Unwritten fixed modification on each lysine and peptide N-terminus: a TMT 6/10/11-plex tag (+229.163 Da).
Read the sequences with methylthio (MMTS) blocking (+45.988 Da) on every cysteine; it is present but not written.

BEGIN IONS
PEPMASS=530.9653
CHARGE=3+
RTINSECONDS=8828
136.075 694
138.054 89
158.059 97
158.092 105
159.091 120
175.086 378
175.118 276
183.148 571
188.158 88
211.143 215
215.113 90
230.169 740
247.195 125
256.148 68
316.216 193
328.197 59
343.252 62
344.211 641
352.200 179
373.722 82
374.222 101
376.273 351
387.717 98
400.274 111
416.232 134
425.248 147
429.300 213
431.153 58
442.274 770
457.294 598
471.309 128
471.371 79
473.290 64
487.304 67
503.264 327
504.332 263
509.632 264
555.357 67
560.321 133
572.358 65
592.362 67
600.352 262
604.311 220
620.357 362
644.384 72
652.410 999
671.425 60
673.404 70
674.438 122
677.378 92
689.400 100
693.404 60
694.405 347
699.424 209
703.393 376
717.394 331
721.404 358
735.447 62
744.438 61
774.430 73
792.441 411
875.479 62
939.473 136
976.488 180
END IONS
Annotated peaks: 136.075 [Imm-Y] | 158.092 [y1-NH3] | 175.118 [y1] | 183.148 [PL-CO internal] | 211.143 [PL internal] | 215.113 [y2-NH3] | 230.169 [intact tag] | 316.216 [a1] | 328.197 [y3-NH3] | 344.211 [b1] | 425.248 [y4-NH3] | 429.300 [a2] | 442.274 [y4] | 457.294 [b2] | 509.632 [prec-CH4SO^3] | 555.357 [y5] | 592.362 [a3] | 620.357 [b3] | 652.410 [y6] | 693.404 [a4] | 703.393 [b4-H2O] | 721.404 [b4] | 735.447 [y7-CH4SO] | 774.430 [b5-H2O] | 792.441 [b5] | 875.479 [b6-CH4SO] | 939.473 [b6]
What it could be:
1. NLYTAM[Oxidation]PLPIGR | near certain
Precursor mass error: -3.9 ppm
Intensity explained: 61%
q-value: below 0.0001
Order not shown by the fragments: P9-G11

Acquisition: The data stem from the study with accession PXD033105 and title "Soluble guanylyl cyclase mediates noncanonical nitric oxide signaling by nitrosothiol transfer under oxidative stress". Species listed for the study: Mus musculus and Rattus norvegicus. Enzyme: trypsin. The mass spectrometer was Q Exactive HF.